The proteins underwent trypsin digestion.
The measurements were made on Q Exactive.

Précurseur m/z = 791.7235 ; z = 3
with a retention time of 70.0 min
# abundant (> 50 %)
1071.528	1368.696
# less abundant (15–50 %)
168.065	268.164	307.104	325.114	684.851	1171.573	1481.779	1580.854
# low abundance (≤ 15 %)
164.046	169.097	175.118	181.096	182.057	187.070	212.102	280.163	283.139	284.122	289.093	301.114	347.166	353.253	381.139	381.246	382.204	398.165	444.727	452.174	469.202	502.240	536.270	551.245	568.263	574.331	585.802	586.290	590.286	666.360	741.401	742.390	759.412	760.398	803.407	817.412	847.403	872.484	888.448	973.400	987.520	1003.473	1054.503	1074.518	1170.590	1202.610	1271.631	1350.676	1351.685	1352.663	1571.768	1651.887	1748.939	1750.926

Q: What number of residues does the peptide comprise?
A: 24 residues long.

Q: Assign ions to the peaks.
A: 169.097 b2-NH3 | 175.118 y1 | 284.122 internal PAD | 301.114 internal DAGG | 347.166 y3 | 444.727 y9^2 | 469.202 internal PADAGG | 502.240 y10^2 | 574.331 b5 | 586.290 y12^2 | 590.286 y5 | 741.401 b7-H2O | 742.390 b7-NH3 | 759.412 b7 | 760.398 y7 | 817.412 y8 | 888.448 y9 | 987.520 b9 | 1003.473 y10 | 1074.518 y11 | 1171.573 y12 | 1202.610 b12

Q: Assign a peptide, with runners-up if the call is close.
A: KGQFIGQIDAGSPADAGGLKDGDR, fairly high, 90%

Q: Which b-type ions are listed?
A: b5, b7, b9 and b12.

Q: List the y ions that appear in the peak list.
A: y1, y3, y5, y7, y8, y9, y10, y11 and y12.